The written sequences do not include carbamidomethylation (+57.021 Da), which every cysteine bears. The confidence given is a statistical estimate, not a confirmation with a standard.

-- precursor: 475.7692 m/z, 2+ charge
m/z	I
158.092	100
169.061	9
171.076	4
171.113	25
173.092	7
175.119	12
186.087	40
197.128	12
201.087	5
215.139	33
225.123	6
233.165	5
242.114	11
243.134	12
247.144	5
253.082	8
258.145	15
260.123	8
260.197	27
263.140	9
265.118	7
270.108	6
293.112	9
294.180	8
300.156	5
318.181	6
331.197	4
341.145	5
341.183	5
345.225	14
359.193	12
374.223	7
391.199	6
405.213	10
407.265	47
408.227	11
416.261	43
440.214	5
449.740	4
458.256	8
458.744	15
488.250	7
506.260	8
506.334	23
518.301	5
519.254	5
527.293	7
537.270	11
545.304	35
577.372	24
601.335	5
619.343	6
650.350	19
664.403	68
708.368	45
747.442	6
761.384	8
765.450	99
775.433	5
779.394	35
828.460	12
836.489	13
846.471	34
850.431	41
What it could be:
1. NATSAVFLK	0.99
Modifications: none
Mass error: +0.6 ppm
Matched intensity: 49%
From protein: Uncharacterized protein (aq_966, O67096)
Organism: Aquifex aeolicus
Observed mass: 949.524 Da
Residues whose order the peaks leave open: L8-K9
Labelled peaks:
ion	m/z
y2	260.197
y3	407.265
y4	506.334
y5	577.372
y6	664.403
y7	765.450
y8	836.489
b2	186.087
y7-H2O	747.442
y7-H2O++	374.223
b2-NH3	169.061
b3-NH3	270.108
a2	158.092
AT internal	173.092
ATS-H2O internal	242.114
VF internal	247.144
SAV internal	258.145
ATS internal	260.123
AVF internal	318.181
TSAV internal	359.193
SAVF internal	405.213
Probably co-isolated: VAELENFK (2+, m/z 475.25): b2 171.113, y2 294.180, b3 300.156, y3 408.227, y4 537.270, y5 650.350, y6 779.394, y7 850.431

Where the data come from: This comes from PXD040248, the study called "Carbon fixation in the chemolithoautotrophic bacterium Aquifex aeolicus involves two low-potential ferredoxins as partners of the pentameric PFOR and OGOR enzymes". Sample source (organism): Aquifex aeolicus. Shotgun proteomic profiling of the chemolithoautotrophic hyperthermophile Aquifex aeolicus grown on hydrogen, thiosulfate and CO2, to check which carbon fixation enzymes (reverse TCA cycle, putative Wood-Ljungdahl-like pathway) are produced. These two runs are duplicate total-protein extracts prepared with the S-Trap method; there is no experimental contrast. Recorded for this sample: strain: VF5; material: cells; medium: SME mineral medium with thiosulfate under H2/CO2; time: late exponential phase; extract: total protein extract (5% SDS), S-Trap digestion. Digestion protease: trypsin. The mass spectrometer used was Q Exactive, with HCD as the fragmentation method.